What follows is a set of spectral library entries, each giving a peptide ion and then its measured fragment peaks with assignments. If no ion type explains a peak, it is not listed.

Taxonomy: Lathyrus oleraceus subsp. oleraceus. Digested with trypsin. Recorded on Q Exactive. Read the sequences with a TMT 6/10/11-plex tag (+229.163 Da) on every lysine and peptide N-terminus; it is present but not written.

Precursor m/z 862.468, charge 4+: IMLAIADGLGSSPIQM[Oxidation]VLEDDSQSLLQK
183.149 (23) [int. PI-CO]
211.144 (10) [int. PI]
230.170 (29) [whole tag]
244.092 (6) [int. ADG]
276.101 (7) [int. QM[Oxidation]]
315.259 (7) [a1]
339.202 (12) [int. PIQ]
343.254 (17) [b1]
376.275 (42) [y1]
474.294 (17) [b2]
486.239 (11) [int. PIQM[Oxidation]]
487.308 (13) [y2-NH3]
504.334 (47) [y2]
585.308 (6) [int. PIQM[Oxidation]V]
587.379 (34) [b3]
617.418 (39) [y3]
658.416 (100) [b4]
730.502 (12) [y4]
771.500 (61) [b5]
817.539 (18) [y5]
842.535 (24) [b6]
957.563 (27) [b7]
1014.586 (54) [b8]
1032.626 (6) [y7]
1127.675 (6) [b9]
How sure: almost certain, 99%

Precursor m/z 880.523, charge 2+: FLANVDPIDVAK
120.081 (9) [Imm-F]
230.170 (100) [whole tag]
326.171 (16) [int. DPI]
349.243 (28) [a1]
376.276 (34) [y1]
377.238 (64) [b1]
441.198 (6) [int. DPID]
447.313 (26) [y2]
462.328 (13) [a2]
490.322 (45) [b2]
533.367 (4) [a3]
546.382 (36) [y3]
561.360 (35) [b3]
647.407 (9) [a4]
661.409 (14) [y4]
675.402 (50) [b4]
746.476 (7) [a5]
774.473 (10) [b5]
853.536 (3) [y6-H2O]
871.545 (55) [y6]
889.498 (48) [b6]
1214.660 (5) [b9]
How sure: almost certain, 99%

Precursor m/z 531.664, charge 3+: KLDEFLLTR
112.087 (7) [Imm-R-NH3]
120.081 (21) [Imm-F]
158.092 (13) [y1-NH3]
175.119 (53) [y1]
230.170 (43) [whole tag]
259.140 (12) [y2-NH3]
389.251 (8) [y3]
559.433 (22) [a1]
587.430 (16) [b1]
649.403 (19) [y5]
672.517 (10) [a2]
778.446 (34) [y6]
815.541 (96) [b3]
893.471 (10) [y7]
916.589 (30) [a4]
944.582 (100) [b4]
1006.558 (14) [y8]
1063.656 (72) [a5]
1091.651 (82) [b5]
1176.740 (22) [a6]
1204.736 (27) [b6]
1317.821 (12) [b7]
1592.978 (56) [p]
How sure: almost certain, 99%